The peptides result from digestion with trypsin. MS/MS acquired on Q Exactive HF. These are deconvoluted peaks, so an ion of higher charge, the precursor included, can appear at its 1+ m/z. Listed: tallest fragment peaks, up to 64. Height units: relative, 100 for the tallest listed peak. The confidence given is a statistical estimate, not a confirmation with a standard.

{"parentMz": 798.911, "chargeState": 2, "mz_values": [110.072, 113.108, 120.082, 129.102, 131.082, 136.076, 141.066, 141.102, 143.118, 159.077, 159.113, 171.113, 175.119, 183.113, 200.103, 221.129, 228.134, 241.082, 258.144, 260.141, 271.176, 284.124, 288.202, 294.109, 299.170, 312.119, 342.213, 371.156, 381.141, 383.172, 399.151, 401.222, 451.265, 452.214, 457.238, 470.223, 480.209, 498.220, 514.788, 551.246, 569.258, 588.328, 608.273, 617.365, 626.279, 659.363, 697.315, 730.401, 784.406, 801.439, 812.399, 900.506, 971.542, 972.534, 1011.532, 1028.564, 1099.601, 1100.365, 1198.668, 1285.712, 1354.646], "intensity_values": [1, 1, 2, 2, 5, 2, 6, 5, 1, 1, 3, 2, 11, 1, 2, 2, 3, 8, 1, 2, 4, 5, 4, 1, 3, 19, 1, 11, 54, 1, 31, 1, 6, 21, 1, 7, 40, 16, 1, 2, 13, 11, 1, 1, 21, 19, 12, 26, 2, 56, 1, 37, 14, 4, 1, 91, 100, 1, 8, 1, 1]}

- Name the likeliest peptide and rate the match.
  (pyro)-QEASVAGAVAAAHYIR (confident)

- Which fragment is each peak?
  175.119 = y1 +R, 288.202 = y2 +I, 451.265 = y3 +Y, 588.328 = y4 +H, 659.363 = y5 +A, 730.401 = y6 +A, 801.439 = y7 +A, 900.506 = y8 +V, 971.542 = y9 +A, 1028.564 = y10 +G, 514.788 = y10²⁺, 1099.601 = y11 +A, 1198.668 = y12 +V, 1285.712 = y13 +S, 241.082 = b2 +(pyro)-QE, 312.119 = b3 +A, 399.151 = b4 +S, 498.220 = b5 +V, 569.258 = b6 +A, 626.279 = b7 +G, 697.315 = b8 +A, 271.176 = y2-NH3, 784.406 = y7-NH3, 1011.532 = y10-NH3, 294.109 = b3-H2O, 381.141 = b4-H2O, 480.209 = b5-H2O, 551.246 = b6-H2O, 608.273 = b7-H2O, 284.124 = a3, 371.156 = a4, 470.223 = a5, 131.082 = int(AS-CO), 141.066 = int(AS-H2O), 143.118 = int(VA-CO), 159.077 = int(AS), 171.113 = int(VA), 200.103 = int(AGA), 228.134 = int(VAG), 258.144 = int(ASV), 299.170 = int(VAGA), 110.072 = imm H, 136.076 = imm Y

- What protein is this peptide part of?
  Fructose-bisphosphate aldolase (BJF96_g46, A0A2J8D910), residues 82 to 97.

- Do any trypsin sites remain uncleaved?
  No missed cleavages.